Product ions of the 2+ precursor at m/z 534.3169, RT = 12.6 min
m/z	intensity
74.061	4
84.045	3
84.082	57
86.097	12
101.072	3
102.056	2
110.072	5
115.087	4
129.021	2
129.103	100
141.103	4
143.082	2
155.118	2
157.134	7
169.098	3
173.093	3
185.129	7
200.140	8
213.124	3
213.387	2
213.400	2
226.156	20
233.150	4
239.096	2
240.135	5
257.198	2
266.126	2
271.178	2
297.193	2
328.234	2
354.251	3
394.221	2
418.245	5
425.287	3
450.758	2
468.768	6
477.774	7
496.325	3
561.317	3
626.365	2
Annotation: 84.08 -> immonium K-NH3, 86.10 -> immonium L/I, 157.13 -> a(2), 477.77 -> y(8)(2+), 185.13 -> b(2), 468.77 -> b(8)(2+), 418.25 -> b(7)(2+), 110.07 -> immonium H, 74.06 -> immonium T, 233.15 -> y(2), 84.05 -> immonium E-H2O, 561.32 -> b(5)-H2O, 101.07 -> immonium Q, 213.12 -> b(4)-NH3(2+), 626.37 -> y(5), 102.06 -> immonium E
Best hit: LAEKHQKTL, very high, 98%
Theoretical neutral mass: 1066.6135 Da
Precursor error: +5.4 ppm
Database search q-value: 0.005
Neutral mass: 1066.619 Da

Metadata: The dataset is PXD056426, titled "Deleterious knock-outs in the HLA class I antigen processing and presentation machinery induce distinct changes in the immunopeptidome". The material is from Homo sapiens. Sample details: strain: HAP1; material: cultured cells; extract: HLA class I immunopeptides (W6/32 immunoprecipitation). The peptides were analyzed without enzymatic digestion. Peptides were fragmented with HCD and the spectra were recorded on Q Exactive HF.